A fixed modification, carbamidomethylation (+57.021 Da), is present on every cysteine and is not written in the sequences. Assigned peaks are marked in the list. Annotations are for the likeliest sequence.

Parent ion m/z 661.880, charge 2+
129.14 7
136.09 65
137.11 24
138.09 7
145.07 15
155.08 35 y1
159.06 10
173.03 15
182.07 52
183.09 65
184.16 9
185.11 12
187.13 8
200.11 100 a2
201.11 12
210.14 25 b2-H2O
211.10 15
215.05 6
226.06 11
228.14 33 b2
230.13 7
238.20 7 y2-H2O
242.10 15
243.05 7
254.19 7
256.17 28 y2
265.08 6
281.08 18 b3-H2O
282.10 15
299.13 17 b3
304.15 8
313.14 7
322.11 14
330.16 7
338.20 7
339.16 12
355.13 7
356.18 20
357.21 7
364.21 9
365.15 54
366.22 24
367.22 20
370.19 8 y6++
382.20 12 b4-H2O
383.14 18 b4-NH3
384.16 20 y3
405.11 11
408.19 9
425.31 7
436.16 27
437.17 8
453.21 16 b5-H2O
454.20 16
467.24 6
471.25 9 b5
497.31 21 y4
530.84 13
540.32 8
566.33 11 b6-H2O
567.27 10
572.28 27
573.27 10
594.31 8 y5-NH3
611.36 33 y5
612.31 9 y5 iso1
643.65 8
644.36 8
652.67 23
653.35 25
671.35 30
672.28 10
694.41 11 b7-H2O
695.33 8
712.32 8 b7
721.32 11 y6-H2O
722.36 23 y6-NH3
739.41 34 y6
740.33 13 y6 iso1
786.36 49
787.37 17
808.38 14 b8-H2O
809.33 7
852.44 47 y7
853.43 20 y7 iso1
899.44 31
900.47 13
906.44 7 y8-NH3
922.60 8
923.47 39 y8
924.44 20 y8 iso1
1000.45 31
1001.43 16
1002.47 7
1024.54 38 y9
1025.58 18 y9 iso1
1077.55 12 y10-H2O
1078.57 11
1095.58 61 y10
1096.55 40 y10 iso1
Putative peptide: QVATALQNLQTK(+8)
P(correct): 0.99
Molecular formula: C50[13C]6H99N15[15N]2O19 | Calculated mass: 1321.7445 Da | Intensity explained: 45% | Order taken from the database: Q1-V2

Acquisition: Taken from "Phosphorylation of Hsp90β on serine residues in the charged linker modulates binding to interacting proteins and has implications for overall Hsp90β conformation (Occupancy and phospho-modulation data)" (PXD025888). Species: Homo sapiens. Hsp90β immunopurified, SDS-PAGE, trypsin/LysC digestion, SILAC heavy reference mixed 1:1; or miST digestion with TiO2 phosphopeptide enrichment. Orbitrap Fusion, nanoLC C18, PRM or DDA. The instrument was Orbitrap Fusion. Low-resolution MS/MS; allow 0.5 m/z on fragment masses.